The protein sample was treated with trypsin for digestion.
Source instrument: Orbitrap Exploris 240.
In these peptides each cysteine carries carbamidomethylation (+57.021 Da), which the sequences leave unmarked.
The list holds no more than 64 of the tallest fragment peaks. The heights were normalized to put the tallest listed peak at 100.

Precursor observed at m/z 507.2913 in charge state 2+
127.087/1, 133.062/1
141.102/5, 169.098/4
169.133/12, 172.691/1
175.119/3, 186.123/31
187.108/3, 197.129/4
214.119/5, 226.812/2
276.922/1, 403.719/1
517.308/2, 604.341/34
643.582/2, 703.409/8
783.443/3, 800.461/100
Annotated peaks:
175.119,y1
517.308,y4
604.341,y5
703.409,y6
800.461,y7
214.119,b2
783.443,y7-NH3
186.123,a2
169.098,VS-H2O internal
169.133,VP-CO internal
187.108,VS internal
197.129,VP internal
Possible identities:
1) NVPVSTLQR (confidence 0.99)
Modifications: none
Molecular formula: C43H76N14O14
Monoisotopic mass: 1012.5665 Da
Explained intensity: 93%
Bonds covered: 5 of 8
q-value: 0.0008
Precursor neutral mass: 1012.568 Da
Order taken from the database: N1-V2, T6-Q8